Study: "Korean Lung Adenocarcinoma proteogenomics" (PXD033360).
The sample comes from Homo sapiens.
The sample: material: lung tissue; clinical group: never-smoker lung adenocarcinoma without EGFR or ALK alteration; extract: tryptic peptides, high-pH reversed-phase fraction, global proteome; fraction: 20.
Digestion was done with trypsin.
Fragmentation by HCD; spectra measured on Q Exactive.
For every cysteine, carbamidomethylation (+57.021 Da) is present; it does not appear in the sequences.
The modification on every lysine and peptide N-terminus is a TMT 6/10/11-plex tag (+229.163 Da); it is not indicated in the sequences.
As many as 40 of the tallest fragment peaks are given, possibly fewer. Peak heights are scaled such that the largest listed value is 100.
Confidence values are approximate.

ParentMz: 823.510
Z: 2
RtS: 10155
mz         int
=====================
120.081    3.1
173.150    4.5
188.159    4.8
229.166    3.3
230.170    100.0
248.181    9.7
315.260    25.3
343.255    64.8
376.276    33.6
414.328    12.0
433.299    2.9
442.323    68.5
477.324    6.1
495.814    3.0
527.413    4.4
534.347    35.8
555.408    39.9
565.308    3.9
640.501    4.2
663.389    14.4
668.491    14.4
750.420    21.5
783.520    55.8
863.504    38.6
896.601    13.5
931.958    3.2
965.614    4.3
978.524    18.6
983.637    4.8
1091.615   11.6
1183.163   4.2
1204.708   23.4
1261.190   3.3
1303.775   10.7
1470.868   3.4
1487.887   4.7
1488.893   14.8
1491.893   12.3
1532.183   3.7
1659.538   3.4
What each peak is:
ion	m/z
y_1	376.28
y_2	477.32
y_3	534.35
y_4	663.39
y_5	750.42
y_6	863.50
y_7	978.52
y_8	1091.62
y_9	1204.71
y_10	1303.78
b_1	343.26
b_2	442.32
b_3	555.41
b_4	668.49
b_5	783.52
b_6	896.60
b_7	983.64
a_1	315.26
a_2	414.33
a_3	527.41
a_4	640.50
cleaved tag	230.17
Suggested sequence: LVLLDLSEGTK
Posterior probability: 0.99
Other candidates: none
Elemental formula: C69[13C]8H134N14[15N]2O22; Monoisotopic mass: 1645.0068 Da; Explained intensity: 87%; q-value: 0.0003; From protein: Ubiquitin-conjugating enzyme E2 variant 3 (UEVLD, Q8IX04); Location: 210-220; Species: Homo sapiens; Precursor neutral mass: 1645.005 Da; Order not fixed by the main ion series: none